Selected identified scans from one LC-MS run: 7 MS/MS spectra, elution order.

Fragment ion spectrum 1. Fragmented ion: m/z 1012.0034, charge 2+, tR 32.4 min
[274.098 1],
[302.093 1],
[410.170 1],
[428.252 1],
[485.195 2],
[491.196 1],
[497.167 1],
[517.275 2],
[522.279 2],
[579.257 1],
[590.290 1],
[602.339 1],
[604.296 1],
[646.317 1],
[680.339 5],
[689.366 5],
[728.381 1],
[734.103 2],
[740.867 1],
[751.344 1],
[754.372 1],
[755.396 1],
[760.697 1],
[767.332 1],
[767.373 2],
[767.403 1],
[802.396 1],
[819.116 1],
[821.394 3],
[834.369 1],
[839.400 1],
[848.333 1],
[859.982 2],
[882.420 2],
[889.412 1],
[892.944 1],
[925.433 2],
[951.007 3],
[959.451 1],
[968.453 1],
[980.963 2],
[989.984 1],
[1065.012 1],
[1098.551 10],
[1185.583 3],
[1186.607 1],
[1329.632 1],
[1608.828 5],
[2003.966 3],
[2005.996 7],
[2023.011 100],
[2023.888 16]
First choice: LQQFYSASPPNTPANPYK - good
Fragment annotation:
[274.098 1] unassigned,
[302.093 1] unassigned,
[410.170 1] unassigned,
[428.252 1] unassigned,
[485.195 2] unassigned,
[491.196 1] unassigned,
[497.167 1] unassigned,
[517.275 2] b4,
[522.279 2] unassigned,
[579.257 1] unassigned,
[590.290 1] unassigned,
[602.339 1] unassigned,
[604.296 1] unassigned,
[646.317 1] unassigned,
[680.339 5] b5,
[689.366 5] y6,
[728.381 1] unassigned,
[734.103 2] unassigned,
[740.867 1] unassigned,
[751.344 1] unassigned,
[754.372 1] unassigned,
[755.396 1] unassigned,
[760.697 1] unassigned,
[767.332 1] unassigned,
[767.373 2] b6,
[767.403 1] unassigned,
[802.396 1] unassigned,
[819.116 1] unassigned,
[821.394 3] b7-NH3,
[834.369 1] unassigned,
[839.400 1] unassigned,
[848.333 1] unassigned,
[859.982 2] unassigned,
[882.420 2] y16-H2O++,
[889.412 1] unassigned,
[892.944 1] unassigned,
[925.433 2] b8,
[951.007 3] unassigned,
[959.451 1] unassigned,
[968.453 1] unassigned,
[980.963 2] unassigned,
[989.984 1] unassigned,
[1065.012 1] unassigned,
[1098.551 10] y10,
[1185.583 3] y11,
[1186.607 1] unassigned,
[1329.632 1] unassigned,
[1608.828 5] unassigned,
[2003.966 3] unassigned,
[2005.996 7] unassigned,
[2023.011 100] unassigned,
[2023.888 16] unassigned

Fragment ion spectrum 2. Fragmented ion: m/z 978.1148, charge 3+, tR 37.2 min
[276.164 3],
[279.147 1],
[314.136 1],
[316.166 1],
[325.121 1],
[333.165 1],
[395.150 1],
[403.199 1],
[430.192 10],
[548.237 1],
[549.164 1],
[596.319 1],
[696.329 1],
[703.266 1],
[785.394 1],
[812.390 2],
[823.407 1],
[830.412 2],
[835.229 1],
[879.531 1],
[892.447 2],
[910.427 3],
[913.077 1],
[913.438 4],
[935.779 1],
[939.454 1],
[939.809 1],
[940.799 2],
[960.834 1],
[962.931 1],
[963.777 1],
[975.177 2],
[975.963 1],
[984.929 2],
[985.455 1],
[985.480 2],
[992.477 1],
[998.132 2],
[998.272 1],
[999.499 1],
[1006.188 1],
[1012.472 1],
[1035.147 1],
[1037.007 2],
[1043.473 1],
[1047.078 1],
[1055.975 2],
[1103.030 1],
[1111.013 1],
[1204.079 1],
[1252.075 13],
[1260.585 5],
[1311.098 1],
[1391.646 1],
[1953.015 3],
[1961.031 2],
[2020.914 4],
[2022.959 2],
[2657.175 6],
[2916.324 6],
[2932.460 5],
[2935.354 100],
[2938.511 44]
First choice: DKADPWVTPFEADAEHNVSPTYADTR - good
Fragment annotation:
[276.164 3] y2,
[279.147 1] unassigned,
[314.136 1] unassigned,
[316.166 1] unassigned,
[325.121 1] unassigned,
[333.165 1] unassigned,
[395.150 1] unassigned,
[403.199 1] y7-H2O++,
[430.192 10] b4,
[548.237 1] unassigned,
[549.164 1] unassigned,
[596.319 1] unassigned,
[696.329 1] unassigned,
[703.266 1] unassigned,
[785.394 1] unassigned,
[812.390 2] b7,
[823.407 1] y7,
[830.412 2] unassigned,
[835.229 1] unassigned,
[879.531 1] unassigned,
[892.447 2] unassigned,
[910.427 3] y8,
[913.077 1] unassigned,
[913.438 4] b8,
[935.779 1] unassigned,
[939.454 1] unassigned,
[939.809 1] unassigned,
[940.799 2] unassigned,
[960.834 1] unassigned,
[962.931 1] unassigned,
[963.777 1] unassigned,
[975.177 2] unassigned,
[975.963 1] unassigned,
[984.929 2] unassigned,
[985.455 1] unassigned,
[985.480 2] unassigned,
[992.477 1] b9-H2O,
[998.132 2] unassigned,
[998.272 1] unassigned,
[999.499 1] unassigned,
[1006.188 1] unassigned,
[1012.472 1] unassigned,
[1035.147 1] unassigned,
[1037.007 2] unassigned,
[1043.473 1] unassigned,
[1047.078 1] unassigned,
[1055.975 2] unassigned,
[1103.030 1] unassigned,
[1111.013 1] unassigned,
[1204.079 1] unassigned,
[1252.075 13] y22++,
[1260.585 5] y11,
[1311.098 1] unassigned,
[1391.646 1] unassigned,
[1953.015 3] unassigned,
[1961.031 2] unassigned,
[2020.914 4] unassigned,
[2022.959 2] unassigned,
[2657.175 6] b24,
[2916.324 6] unassigned,
[2932.460 5] unassigned,
[2935.354 100] unassigned,
[2938.511 44] unassigned

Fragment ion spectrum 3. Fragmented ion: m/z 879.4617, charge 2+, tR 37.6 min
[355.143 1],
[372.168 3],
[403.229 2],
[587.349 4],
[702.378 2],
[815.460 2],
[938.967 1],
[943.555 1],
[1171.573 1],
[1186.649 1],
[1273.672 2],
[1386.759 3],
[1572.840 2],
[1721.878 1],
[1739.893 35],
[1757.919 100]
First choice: QGWLSQDKLDAIVER - good
Fragment annotation:
[355.143 1] b3-NH3,
[372.168 3] b3,
[403.229 2] y3,
[587.349 4] y5,
[702.378 2] y6,
[815.460 2] y7,
[938.967 1] unassigned,
[943.555 1] y8,
[1171.573 1] b10,
[1186.649 1] y10,
[1273.672 2] y11,
[1386.759 3] y12,
[1572.840 2] y13,
[1721.878 1] unassigned,
[1739.893 35] unassigned,
[1757.919 100] parent

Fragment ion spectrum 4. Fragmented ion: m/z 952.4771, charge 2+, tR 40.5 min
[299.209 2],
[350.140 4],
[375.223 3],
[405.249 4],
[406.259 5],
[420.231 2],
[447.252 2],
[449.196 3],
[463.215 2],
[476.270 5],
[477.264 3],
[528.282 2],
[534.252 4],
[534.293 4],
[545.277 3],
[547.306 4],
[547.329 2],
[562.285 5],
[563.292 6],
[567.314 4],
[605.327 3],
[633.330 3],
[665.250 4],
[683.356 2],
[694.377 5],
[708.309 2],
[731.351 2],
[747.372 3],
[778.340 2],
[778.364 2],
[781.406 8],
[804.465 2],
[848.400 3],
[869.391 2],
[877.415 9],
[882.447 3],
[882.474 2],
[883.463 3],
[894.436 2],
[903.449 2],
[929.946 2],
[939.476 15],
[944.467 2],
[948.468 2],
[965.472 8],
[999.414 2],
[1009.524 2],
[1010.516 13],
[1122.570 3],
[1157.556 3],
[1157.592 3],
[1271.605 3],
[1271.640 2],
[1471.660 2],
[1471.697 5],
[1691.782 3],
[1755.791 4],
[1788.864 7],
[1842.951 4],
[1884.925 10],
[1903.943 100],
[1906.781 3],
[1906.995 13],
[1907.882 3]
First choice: VLGYEANFAGTSFATLDK - firm
Fragment annotation:
[299.209 2] unassigned,
[350.140 4] unassigned,
[375.223 3] y3,
[405.249 4] unassigned,
[406.259 5] unassigned,
[420.231 2] unassigned,
[447.252 2] unassigned,
[449.196 3] unassigned,
[463.215 2] int. LGYE,
[476.270 5] y4,
[477.264 3] unassigned,
[528.282 2] unassigned,
[534.252 4] unassigned,
[534.293 4] a5,
[545.277 3] unassigned,
[547.306 4] y5,
[547.329 2] unassigned,
[562.285 5] b5,
[563.292 6] unassigned,
[567.314 4] unassigned,
[605.327 3] a6,
[633.330 3] b6,
[665.250 4] unassigned,
[683.356 2] unassigned,
[694.377 5] y6,
[708.309 2] unassigned,
[731.351 2] unassigned,
[747.372 3] b7,
[778.340 2] unassigned,
[778.364 2] unassigned,
[781.406 8] y7,
[804.465 2] unassigned,
[848.400 3] unassigned,
[869.391 2] unassigned,
[877.415 9] b8-NH3,
[882.447 3] y8,
[882.474 2] unassigned,
[883.463 3] unassigned,
[894.436 2] b8,
[903.449 2] unassigned,
[929.946 2] unassigned,
[939.476 15] y9,
[944.467 2] unassigned,
[948.468 2] unassigned,
[965.472 8] b9,
[999.414 2] unassigned,
[1009.524 2] unassigned,
[1010.516 13] y10,
[1122.570 3] unassigned,
[1157.556 3] unassigned,
[1157.592 3] y11,
[1271.605 3] unassigned,
[1271.640 2] y12,
[1471.660 2] unassigned,
[1471.697 5] y14,
[1691.782 3] y16,
[1755.791 4] unassigned,
[1788.864 7] unassigned,
[1842.951 4] unassigned,
[1884.925 10] unassigned,
[1903.943 100] parent,
[1906.781 3] unassigned,
[1906.995 13] unassigned,
[1907.882 3] unassigned

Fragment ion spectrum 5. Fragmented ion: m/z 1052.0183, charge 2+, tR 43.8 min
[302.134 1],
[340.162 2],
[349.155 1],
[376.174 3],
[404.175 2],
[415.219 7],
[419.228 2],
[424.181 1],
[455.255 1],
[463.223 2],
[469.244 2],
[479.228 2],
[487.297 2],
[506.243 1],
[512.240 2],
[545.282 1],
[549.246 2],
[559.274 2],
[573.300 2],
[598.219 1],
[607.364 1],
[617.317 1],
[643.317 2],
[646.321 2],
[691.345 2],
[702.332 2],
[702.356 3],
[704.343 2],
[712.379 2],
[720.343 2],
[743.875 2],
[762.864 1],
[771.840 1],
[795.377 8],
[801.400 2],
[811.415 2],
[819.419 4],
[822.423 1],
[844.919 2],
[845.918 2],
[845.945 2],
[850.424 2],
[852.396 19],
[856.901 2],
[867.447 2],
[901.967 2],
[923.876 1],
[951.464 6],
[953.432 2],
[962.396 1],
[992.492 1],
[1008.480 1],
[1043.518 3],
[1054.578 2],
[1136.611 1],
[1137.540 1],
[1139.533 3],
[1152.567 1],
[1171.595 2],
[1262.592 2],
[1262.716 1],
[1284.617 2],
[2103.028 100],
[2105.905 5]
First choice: VSDLFGTVFWVGGPHEAER - good
Fragment annotation:
[302.134 1] b3,
[340.162 2] unassigned,
[349.155 1] unassigned,
[376.174 3] unassigned,
[404.175 2] unassigned,
[415.219 7] b4,
[419.228 2] int. LFGT,
[424.181 1] unassigned,
[455.255 1] unassigned,
[463.223 2] unassigned,
[469.244 2] unassigned,
[479.228 2] unassigned,
[487.297 2] unassigned,
[506.243 1] unassigned,
[512.240 2] unassigned,
[545.282 1] unassigned,
[549.246 2] unassigned,
[559.274 2] unassigned,
[573.300 2] unassigned,
[598.219 1] unassigned,
[607.364 1] unassigned,
[617.317 1] unassigned,
[643.317 2] unassigned,
[646.321 2] unassigned,
[691.345 2] unassigned,
[702.332 2] unassigned,
[702.356 3] b7-H2O,
[704.343 2] unassigned,
[712.379 2] unassigned,
[720.343 2] b7,
[743.875 2] unassigned,
[762.864 1] y14-NH3++,
[771.840 1] unassigned,
[795.377 8] y7,
[801.400 2] b8-H2O,
[811.415 2] unassigned,
[819.419 4] b8,
[822.423 1] unassigned,
[844.919 2] y15++,
[845.918 2] unassigned,
[845.945 2] unassigned,
[850.424 2] unassigned,
[852.396 19] y8,
[856.901 2] unassigned,
[867.447 2] unassigned,
[901.967 2] unassigned,
[923.876 1] unassigned,
[951.464 6] y9,
[953.432 2] unassigned,
[962.396 1] unassigned,
[992.492 1] unassigned,
[1008.480 1] unassigned,
[1043.518 3] parent-NH3++,
[1054.578 2] unassigned,
[1136.611 1] unassigned,
[1137.540 1] y10,
[1139.533 3] unassigned,
[1152.567 1] b10,
[1171.595 2] unassigned,
[1262.592 2] unassigned,
[1262.716 1] unassigned,
[1284.617 2] y11,
[2103.028 100] parent,
[2105.905 5] unassigned

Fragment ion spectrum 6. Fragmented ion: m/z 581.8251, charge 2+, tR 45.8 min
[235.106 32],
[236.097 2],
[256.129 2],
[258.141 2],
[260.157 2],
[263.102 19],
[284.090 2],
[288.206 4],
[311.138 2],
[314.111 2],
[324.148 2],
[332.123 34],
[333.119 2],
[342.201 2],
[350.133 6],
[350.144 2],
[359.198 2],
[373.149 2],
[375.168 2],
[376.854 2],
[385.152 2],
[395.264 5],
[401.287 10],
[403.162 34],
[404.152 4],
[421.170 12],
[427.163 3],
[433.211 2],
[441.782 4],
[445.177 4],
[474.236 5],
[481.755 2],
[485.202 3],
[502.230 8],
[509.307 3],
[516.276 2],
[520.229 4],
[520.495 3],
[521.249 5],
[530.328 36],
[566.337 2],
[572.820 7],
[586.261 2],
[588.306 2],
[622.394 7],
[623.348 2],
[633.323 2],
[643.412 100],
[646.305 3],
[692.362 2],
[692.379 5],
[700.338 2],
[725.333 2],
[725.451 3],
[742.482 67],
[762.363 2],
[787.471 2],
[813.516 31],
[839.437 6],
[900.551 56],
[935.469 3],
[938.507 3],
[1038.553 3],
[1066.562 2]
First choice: DFSAVIELLR - firm
Fragment annotation:
[235.106 32] a2,
[236.097 2] unassigned,
[256.129 2] unassigned,
[258.141 2] unassigned,
[260.157 2] unassigned,
[263.102 19] b2,
[284.090 2] unassigned,
[288.206 4] unassigned,
[311.138 2] unassigned,
[314.111 2] unassigned,
[324.148 2] unassigned,
[332.123 34] b3-H2O,
[333.119 2] unassigned,
[342.201 2] int. VIE,
[350.133 6] b3,
[350.144 2] unassigned,
[359.198 2] unassigned,
[373.149 2] unassigned,
[375.168 2] unassigned,
[376.854 2] unassigned,
[385.152 2] unassigned,
[395.264 5] unassigned,
[401.287 10] y3,
[403.162 34] b4-H2O,
[404.152 4] unassigned,
[421.170 12] b4,
[427.163 3] unassigned,
[433.211 2] unassigned,
[441.782 4] unassigned,
[445.177 4] unassigned,
[474.236 5] unassigned,
[481.755 2] unassigned,
[485.202 3] unassigned,
[502.230 8] b5-H2O,
[509.307 3] unassigned,
[516.276 2] unassigned,
[520.229 4] unassigned,
[520.495 3] unassigned,
[521.249 5] unassigned,
[530.328 36] y4,
[566.337 2] unassigned,
[572.820 7] parent-H2O++,
[586.261 2] unassigned,
[588.306 2] unassigned,
[622.394 7] unassigned,
[623.348 2] unassigned,
[633.323 2] b6,
[643.412 100] y5,
[646.305 3] unassigned,
[692.362 2] unassigned,
[692.379 5] unassigned,
[700.338 2] unassigned,
[725.333 2] unassigned,
[725.451 3] y6-NH3,
[742.482 67] y6,
[762.363 2] b7,
[787.471 2] unassigned,
[813.516 31] y7,
[839.437 6] unassigned,
[900.551 56] y8,
[935.469 3] unassigned,
[938.507 3] unassigned,
[1038.553 3] unassigned,
[1066.562 2] unassigned

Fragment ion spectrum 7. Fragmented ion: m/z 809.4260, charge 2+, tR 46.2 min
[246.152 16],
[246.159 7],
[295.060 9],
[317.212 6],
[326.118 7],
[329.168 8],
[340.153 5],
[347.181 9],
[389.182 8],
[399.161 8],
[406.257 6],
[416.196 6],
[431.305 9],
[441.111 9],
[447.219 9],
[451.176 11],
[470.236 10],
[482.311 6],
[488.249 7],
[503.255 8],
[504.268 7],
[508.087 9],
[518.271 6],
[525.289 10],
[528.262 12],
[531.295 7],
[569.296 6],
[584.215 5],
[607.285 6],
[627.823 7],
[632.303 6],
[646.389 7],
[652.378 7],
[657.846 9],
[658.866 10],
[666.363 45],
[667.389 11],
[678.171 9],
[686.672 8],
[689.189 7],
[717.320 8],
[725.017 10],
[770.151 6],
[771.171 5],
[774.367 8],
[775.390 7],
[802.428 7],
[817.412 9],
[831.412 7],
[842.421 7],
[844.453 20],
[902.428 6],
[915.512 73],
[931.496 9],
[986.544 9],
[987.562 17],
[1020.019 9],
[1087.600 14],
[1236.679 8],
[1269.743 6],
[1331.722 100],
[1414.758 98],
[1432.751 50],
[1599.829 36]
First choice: ANTPFTAAADIDLAVK - good
Fragment annotation:
[246.152 16] unassigned,
[246.159 7] unassigned,
[295.060 9] unassigned,
[317.212 6] unassigned,
[326.118 7] unassigned,
[329.168 8] unassigned,
[340.153 5] unassigned,
[347.181 9] unassigned,
[389.182 8] unassigned,
[399.161 8] unassigned,
[406.257 6] unassigned,
[416.196 6] unassigned,
[431.305 9] unassigned,
[441.111 9] unassigned,
[447.219 9] unassigned,
[451.176 11] unassigned,
[470.236 10] unassigned,
[482.311 6] unassigned,
[488.249 7] int. PFTAA,
[503.255 8] unassigned,
[504.268 7] unassigned,
[508.087 9] unassigned,
[518.271 6] unassigned,
[525.289 10] unassigned,
[528.262 12] unassigned,
[531.295 7] unassigned,
[569.296 6] unassigned,
[584.215 5] unassigned,
[607.285 6] unassigned,
[627.823 7] unassigned,
[632.303 6] b6,
[646.389 7] unassigned,
[652.378 7] unassigned,
[657.846 9] y13-NH3++,
[658.866 10] unassigned,
[666.363 45] y13++,
[667.389 11] unassigned,
[678.171 9] unassigned,
[686.672 8] unassigned,
[689.189 7] unassigned,
[717.320 8] unassigned,
[725.017 10] unassigned,
[770.151 6] unassigned,
[771.171 5] unassigned,
[774.367 8] b8,
[775.390 7] unassigned,
[802.428 7] unassigned,
[817.412 9] unassigned,
[831.412 7] unassigned,
[842.421 7] unassigned,
[844.453 20] unassigned,
[902.428 6] unassigned,
[915.512 73] y9,
[931.496 9] unassigned,
[986.544 9] y10,
[987.562 17] unassigned,
[1020.019 9] unassigned,
[1087.600 14] y11,
[1236.679 8] unassigned,
[1269.743 6] unassigned,
[1331.722 100] y13,
[1414.758 98] y14-H2O,
[1432.751 50] y14,
[1599.829 36] unassigned

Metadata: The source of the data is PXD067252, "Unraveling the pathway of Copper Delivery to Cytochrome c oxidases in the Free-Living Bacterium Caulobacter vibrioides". Biological source: Caulobacter vibrioides NA1000. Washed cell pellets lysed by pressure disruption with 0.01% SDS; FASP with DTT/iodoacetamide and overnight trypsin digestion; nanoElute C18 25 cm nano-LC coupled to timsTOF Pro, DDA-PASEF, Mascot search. Conditions of this sample: strain: NA1000; material: whole cells. The peptides come from proteins digested with trypsin. Measured on timsTOF Pro.